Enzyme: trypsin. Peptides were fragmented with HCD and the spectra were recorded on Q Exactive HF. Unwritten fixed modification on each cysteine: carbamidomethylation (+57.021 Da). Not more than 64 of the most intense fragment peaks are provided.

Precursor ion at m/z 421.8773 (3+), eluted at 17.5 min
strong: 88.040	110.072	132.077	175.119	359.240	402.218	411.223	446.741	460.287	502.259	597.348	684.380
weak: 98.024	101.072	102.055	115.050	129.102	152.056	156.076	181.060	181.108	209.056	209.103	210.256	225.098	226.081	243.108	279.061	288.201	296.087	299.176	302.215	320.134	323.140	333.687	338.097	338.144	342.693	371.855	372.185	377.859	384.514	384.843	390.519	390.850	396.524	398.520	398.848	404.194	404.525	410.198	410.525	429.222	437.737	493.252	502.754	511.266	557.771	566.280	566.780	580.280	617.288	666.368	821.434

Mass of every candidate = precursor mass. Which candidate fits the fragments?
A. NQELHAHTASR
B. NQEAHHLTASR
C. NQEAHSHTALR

C fits best.

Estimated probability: 99%
What each peak is:
* 101.07 = Imm-Q
* 102.06 = Imm-E
* 110.07 = Imm-H
* 175.12 = y1
* 181.11 = int AH-CO
* 209.10 = int AH
* 225.10 = b2-H2O
* 226.08 = b2-NH3
* 243.11 = b2
* 288.20 = y2
* 299.18 = y5(2+)
* 320.13 = int EAH-H2O
* 333.69 = y6-H2O(2+)
* 338.14 = int EAH
* 342.69 = y6(2+)
* 359.24 = y3
* 402.22 = y7-H2O(2+)
* 411.22 = y7(2+)
* 437.74 = y8-H2O(2+)
* 446.74 = y8(2+)
* 460.29 = y4
* 502.26 = y9-H2O(2+)
* 502.75 = y9-NH3(2+)
* 511.27 = y9(2+)
* 566.28 = y10-H2O(2+)
* 566.78 = y10-NH3(2+)
* 597.35 = y5
* 666.37 = y6-H2O
* 684.38 = y6
* 821.43 = y7